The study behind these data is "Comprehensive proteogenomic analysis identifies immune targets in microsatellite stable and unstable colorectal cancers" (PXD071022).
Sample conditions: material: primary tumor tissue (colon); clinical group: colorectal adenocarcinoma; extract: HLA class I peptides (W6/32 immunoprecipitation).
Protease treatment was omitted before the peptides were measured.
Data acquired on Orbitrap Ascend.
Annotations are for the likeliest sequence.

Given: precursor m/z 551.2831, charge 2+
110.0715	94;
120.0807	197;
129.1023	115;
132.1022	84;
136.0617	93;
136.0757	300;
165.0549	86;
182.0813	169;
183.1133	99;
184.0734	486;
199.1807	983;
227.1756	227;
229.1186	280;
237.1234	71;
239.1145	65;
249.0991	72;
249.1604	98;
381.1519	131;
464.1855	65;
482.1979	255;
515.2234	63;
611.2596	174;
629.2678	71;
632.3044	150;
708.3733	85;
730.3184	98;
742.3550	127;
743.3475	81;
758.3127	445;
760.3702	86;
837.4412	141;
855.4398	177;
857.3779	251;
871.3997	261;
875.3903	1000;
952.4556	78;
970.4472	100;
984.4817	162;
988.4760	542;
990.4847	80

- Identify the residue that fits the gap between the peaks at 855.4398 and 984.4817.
  The difference is 129.0419, which corresponds to glutamate (E), residue mass 129.0426.

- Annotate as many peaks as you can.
  - 632.3044: y5
- 760.3702: y6
- 875.3903: y7
- 988.4760: y8
- 227.1756: b2
- 708.3733: b6
- 855.4398: b7
- 984.4817: b8
- 229.1186: y2-18
- 742.3550: y6-18
- 743.3475: y6-17
- 857.3779: y7-18
- 199.1807: a2
- 239.1145: HT internal
- 381.1519: DQH internal
- 482.1979: DQHT internal
- 515.2234: HTFE internal
- 110.0715: Imm-H
- 120.0807: Imm-F

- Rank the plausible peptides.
  IIDQHTFEV, probability 99%

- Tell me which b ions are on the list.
  b2, b6, b7 and b8.

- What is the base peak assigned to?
  The peak at m/z 875.3903 is y7: the last 7 residues (DQHTFEV), charge 1+.

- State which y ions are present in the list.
  y5, y6, y7 and y8.

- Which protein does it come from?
  DNA damage-binding protein 1 (DDB1, Q16531), residues 793 to 801.